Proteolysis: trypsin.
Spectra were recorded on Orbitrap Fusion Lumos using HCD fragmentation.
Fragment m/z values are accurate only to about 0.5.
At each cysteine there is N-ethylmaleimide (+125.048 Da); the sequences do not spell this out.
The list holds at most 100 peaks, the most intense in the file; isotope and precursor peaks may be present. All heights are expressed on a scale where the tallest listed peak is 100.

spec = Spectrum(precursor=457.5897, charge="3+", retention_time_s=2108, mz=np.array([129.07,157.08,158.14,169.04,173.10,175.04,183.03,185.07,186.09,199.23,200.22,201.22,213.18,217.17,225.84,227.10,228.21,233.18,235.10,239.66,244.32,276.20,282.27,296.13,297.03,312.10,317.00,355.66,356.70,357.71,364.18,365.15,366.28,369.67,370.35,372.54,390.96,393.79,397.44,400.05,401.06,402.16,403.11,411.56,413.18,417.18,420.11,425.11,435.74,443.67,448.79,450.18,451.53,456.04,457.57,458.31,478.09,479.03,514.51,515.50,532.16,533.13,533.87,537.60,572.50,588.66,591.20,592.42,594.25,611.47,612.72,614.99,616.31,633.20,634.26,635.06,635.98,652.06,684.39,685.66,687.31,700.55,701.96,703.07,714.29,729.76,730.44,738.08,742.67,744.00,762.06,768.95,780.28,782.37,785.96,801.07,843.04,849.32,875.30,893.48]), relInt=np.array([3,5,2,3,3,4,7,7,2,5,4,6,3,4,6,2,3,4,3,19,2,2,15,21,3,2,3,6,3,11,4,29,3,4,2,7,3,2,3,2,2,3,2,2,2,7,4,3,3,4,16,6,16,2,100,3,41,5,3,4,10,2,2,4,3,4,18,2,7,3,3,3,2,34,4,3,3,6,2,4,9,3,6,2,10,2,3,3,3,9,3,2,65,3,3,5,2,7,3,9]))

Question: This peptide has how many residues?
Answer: 11 amino acid residues.

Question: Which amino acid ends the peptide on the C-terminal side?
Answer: Arginine, symbol R.

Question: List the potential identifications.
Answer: RAHLLFTDLER
Assignment confidence: firm, 99%
Other contenders: n/a

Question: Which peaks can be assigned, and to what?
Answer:
157.08 y1-H2O
175.04 y1
183.03 b3^2
239.66 b4^2
296.13 b5^2
365.15 b3
366.28 b3 isotope
417.18 y3
450.18 a4
451.53 precursor-H2O^3
478.09 b4 or b8^2
532.16 y4
533.13 y4 isotope
591.20 b5
633.20 y5
634.26 y5 isotope
780.28 y6
893.48 y7

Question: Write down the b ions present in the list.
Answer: b3, b4 and b5.

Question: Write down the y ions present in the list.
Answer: y1, y3, y4, y5, y6 and y7.

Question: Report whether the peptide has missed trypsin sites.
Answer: The chain stayed uncut after R1, which makes 1.

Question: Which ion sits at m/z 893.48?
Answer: The peak at m/z 893.48 comes from y7, that is, the last 7 residues (LFTDLER), charge 1+.